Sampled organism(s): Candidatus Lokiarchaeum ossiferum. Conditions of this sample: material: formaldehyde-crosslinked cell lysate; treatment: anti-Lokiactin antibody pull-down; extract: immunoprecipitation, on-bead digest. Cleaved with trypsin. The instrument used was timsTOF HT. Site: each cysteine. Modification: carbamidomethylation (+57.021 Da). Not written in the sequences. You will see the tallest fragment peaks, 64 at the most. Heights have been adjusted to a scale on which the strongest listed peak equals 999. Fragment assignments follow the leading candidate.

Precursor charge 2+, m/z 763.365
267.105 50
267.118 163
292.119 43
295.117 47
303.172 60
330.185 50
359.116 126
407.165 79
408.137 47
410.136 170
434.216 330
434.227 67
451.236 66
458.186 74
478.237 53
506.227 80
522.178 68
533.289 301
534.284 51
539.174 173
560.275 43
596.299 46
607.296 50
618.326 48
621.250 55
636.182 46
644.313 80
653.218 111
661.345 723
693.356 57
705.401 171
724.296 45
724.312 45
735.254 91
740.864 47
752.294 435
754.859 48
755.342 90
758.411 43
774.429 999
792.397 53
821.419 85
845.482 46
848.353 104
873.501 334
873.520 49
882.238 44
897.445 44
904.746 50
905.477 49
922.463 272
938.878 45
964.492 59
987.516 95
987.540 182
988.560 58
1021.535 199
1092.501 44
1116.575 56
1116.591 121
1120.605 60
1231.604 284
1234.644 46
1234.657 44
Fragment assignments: 303.172 [y2 +QR] | 434.216 [y3 +M] | 533.289 [y4 +V] | 661.345 [y5 +Q] | 774.429 [y6 +L] | 873.501 [y7 +V] | 987.540 [y8 +N] | 1116.591 [y9 +E] | 1231.604 [y10 +D] | 410.136 [b3 +MYD] | 539.174 [b4 +E] | 653.218 [b5 +N] | 752.294 [b6 +V] | 1092.501 [b9 +LQV] | 644.313 [y5-NH3] | 607.296 [y10-H2O 2+] | 735.254 [b6-NH3] | 848.353 [b7-NH3] | 267.118 [a2] | 724.296 [a6] | 754.859 [parent-NH3 2+] | 359.116 [DEN internal] | 408.137 [YDE internal] | 458.186 [DENV internal] | 522.178 [YDEN internal]
Ranked matches:
1. MYDENVLQVMQR [very high]
PTMs: none; Formula: C64H104N18O21S2; Intensity explained: 66%; Backbone bonds with an ion: 9 of 11; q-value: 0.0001; Protein: Crotonobetainyl-CoA reductase (NEF87_000713, A0ABY6HLN8); Location: 336-347